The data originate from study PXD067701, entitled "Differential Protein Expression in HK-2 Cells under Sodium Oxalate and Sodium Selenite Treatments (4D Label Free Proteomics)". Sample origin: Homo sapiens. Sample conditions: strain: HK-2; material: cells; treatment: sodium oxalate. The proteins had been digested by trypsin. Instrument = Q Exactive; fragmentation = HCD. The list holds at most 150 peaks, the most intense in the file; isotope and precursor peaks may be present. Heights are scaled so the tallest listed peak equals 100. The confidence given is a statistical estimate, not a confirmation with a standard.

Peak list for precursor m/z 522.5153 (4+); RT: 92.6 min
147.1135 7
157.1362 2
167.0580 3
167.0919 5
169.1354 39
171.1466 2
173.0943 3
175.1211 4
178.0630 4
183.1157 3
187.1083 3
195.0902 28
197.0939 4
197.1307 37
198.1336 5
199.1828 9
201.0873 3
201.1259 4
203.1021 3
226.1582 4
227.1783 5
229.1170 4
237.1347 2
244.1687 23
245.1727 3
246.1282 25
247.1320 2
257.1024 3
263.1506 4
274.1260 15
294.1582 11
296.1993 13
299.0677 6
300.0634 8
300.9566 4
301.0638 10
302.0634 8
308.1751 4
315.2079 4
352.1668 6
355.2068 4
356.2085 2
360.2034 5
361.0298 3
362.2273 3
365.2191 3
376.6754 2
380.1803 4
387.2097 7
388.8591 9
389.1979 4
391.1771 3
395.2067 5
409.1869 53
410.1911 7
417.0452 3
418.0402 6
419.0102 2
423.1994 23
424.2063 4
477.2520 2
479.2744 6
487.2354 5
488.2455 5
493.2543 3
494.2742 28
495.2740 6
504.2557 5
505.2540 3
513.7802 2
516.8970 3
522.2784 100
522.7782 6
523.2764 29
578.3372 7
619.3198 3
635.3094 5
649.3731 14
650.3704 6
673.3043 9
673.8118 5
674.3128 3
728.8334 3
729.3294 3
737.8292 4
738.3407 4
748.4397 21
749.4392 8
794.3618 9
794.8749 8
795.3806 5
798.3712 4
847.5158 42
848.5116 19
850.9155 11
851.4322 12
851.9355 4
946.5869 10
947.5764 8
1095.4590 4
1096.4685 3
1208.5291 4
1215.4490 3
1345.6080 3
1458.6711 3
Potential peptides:
#1 IC[Carbamidomethyl]LLLEHLC[Carbamidomethyl]HYFDEPK (0.99)
Chemical formula: C95H143N23O26S2
Mass error: +14.6 ppm
Intensity explained: 18%
Taxon: Homo sapiens
Observed mass: 2086.032 Da
Peak assignments:
| m/z | ion |
|---|---|
| 246.1282 | a2 |
| 244.1687 | y2 |
| 274.1260 | b2 |
| 850.9155 | y13 2+ |
| 673.3043 | y10 2+ |
| 794.3618 | y12 2+ |
| 147.1135 | y1 |
| 387.2097 | b3 |
| 673.8118 | y10 2+ 13C |
| 635.3094 | y5 |
| 488.2455 | y4 |
| 226.1582 | y2-H2O |
| 798.3712 | y6 |
| 1208.5291 | y9 |
| 1095.4590 | y8 |
| 737.8292 | y11 2+ |
| 728.8334 | y11-H2O 2+ |
| 674.3128 | y10 2+ 13C2 |
| 1096.4685 | y8 13C |
| 729.3294 | y11-H2O 2+ 13C |
| 187.1083 | y3 2+ |
| 245.1727 | y2 13C |
| 1345.6080 | y10 |
| 391.1771 | y6-NH3 2+ |
| 247.1320 | a2 13C |